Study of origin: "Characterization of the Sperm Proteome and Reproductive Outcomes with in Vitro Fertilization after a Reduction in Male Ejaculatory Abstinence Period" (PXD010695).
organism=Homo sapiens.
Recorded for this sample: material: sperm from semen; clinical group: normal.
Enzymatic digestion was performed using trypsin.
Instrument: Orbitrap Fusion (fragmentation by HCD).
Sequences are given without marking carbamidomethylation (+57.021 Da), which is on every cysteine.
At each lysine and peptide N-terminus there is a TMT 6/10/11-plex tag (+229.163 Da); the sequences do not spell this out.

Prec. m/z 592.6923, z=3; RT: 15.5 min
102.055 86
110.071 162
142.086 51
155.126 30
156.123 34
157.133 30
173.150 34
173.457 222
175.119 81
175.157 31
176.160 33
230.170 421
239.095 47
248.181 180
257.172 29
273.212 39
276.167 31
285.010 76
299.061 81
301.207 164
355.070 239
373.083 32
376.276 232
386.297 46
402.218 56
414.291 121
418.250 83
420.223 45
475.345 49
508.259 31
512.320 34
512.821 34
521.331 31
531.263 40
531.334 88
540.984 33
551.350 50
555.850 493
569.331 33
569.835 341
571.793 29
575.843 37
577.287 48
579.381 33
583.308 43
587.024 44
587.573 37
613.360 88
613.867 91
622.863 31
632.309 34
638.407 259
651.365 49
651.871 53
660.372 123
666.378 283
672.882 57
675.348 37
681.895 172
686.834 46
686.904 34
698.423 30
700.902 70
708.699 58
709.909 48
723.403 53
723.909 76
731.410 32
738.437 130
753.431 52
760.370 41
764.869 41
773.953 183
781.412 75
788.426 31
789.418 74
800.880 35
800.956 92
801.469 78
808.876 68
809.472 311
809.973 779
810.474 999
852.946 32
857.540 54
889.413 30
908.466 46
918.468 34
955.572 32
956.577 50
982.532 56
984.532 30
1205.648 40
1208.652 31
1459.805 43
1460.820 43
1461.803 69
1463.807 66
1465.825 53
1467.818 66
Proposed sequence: AIHDKDYVK, probability 99%
Modified residues: only the fixed ones | Error: +0.0 ppm | Explained intensity: 36% | Bonds covered: 8 of 8 | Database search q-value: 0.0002 | Residues whose order the peaks leave open: none
Fragment ions: [(376.276, "y1"), (475.345, "y2"), (638.407, "y3"), (753.431, "y4"), (555.850, "y5++"), (613.360, "y6++"), (681.895, "y7++"), (738.437, "y8++"), (301.207, "b1"), (414.291, "b2"), (551.350, "b3"), (666.378, "b4"), (512.320, "b5++"), (569.835, "b6++"), (651.365, "b7++"), (700.902, "b8++"), (672.882, "y7-H2O++"), (273.212, "a1"), (386.297, "a2"), (110.071, "immonium H"), (230.170, "cleaved tag"), (512.821, "b5++ isotope"), (613.867, "y6++ isotope"), (651.871, "b7++ isotope")]